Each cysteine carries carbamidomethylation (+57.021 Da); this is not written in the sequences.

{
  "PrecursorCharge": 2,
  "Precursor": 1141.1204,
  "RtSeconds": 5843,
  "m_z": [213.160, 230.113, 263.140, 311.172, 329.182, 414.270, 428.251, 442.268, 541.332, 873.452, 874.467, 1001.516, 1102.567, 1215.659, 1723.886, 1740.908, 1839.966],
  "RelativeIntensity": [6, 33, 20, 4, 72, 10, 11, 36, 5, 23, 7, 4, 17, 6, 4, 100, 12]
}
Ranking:
1. TQVIVPNSNLITQPVTNWTR	90%
Formula: C101H165N29O31
Theoretical neutral mass: 2280.2226 Da
Precursor error: +1.6 ppm
Bond coverage: 8 of 19
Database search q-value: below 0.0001
Protein match: MscS Mechanosensitive ion channel (Pden_3862, A1B8T4)
Protein positions: 659-678
Order not fixed by the main ion series: T1-Q2, P6-L10, P14-R20
Annotated peaks:
ion	m/z
internal VI	213.16
b2	230.11
b3-H2O	311.17
b3	329.18
a4	414.27
internal SNLI	428.25
b4	442.27
b5	541.33
y7	873.45
y8	1001.52
y9	1102.57
y10	1215.66
y15-NH3	1723.89
y15	1740.91
y16	1839.97

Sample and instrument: Source organism: Paracoccus denitrificans PD1222. The sample: strain: PD1222; material: cells; time: mid-exponential phase; extract: SDS lysate, tryptic peptides (SP3). Peptides were produced with trypsin as the protease. Note that the instrument was Q Exactive.